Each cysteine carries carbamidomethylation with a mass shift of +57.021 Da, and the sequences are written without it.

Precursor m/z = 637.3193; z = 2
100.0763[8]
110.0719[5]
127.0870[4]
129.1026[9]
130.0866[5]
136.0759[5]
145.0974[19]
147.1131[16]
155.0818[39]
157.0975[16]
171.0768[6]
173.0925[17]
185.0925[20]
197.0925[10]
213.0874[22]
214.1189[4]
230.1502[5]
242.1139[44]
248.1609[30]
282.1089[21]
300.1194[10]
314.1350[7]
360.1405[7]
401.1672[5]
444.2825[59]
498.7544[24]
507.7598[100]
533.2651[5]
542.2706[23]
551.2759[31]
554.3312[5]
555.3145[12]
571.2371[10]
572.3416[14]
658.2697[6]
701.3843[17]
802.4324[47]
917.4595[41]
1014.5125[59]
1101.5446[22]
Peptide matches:
#1 ATSPDTEQPVTK, probability 99%
Mods: none
Calculated monoisotopic mass: 1272.6198 Da
Intensity explained: 92%
Bonds covered: 9 of 11
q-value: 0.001
Protein: Coiled-coil-containing protein (legC6, Q5ZV52)
Residues: 508-519
Taxon: Legionella pneumophila
Order not shown by the fragments: A1-T2, P9-V10
What each peak is: y1 at 147.1131; y2 at 248.1609; y4 at 444.2825; y5 at 572.3416; y6 at 701.3843; y7 at 802.4324; y8 at 917.4595; y9 at 1014.5125; y9^2+ at 507.7598; y10 at 1101.5446; y10^2+ at 551.2759; b2 at 173.0925; y1-18 at 129.1026; y1-17 at 130.0866; y2-18 at 230.1502; y5-18 at 554.3312; y5-17 at 555.3145; y9-18^2+ at 498.7544; y10-18^2+ at 542.2706; b2-18 at 155.0818; b3-18 at 242.1139; a2 at 145.0974; internal-SP-28 at 157.0975; internal-SP at 185.0925; internal-PD at 213.0874; internal-SPD-18 at 282.1089; internal-SPD at 300.1194; internal-PDT at 314.1350; internal-TSPD at 401.1672; internal-PDTEQ at 571.2371

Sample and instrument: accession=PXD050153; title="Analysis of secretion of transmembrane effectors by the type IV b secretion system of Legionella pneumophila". Organism: Legionella pneumophila. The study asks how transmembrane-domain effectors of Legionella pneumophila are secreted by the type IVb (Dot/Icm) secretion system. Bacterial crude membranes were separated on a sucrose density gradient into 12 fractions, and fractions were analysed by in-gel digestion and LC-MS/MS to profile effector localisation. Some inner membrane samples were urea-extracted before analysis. Digestion of the proteins employed trypsin. Mass spectrometer: Q Exactive. Fragmentation method: HCD.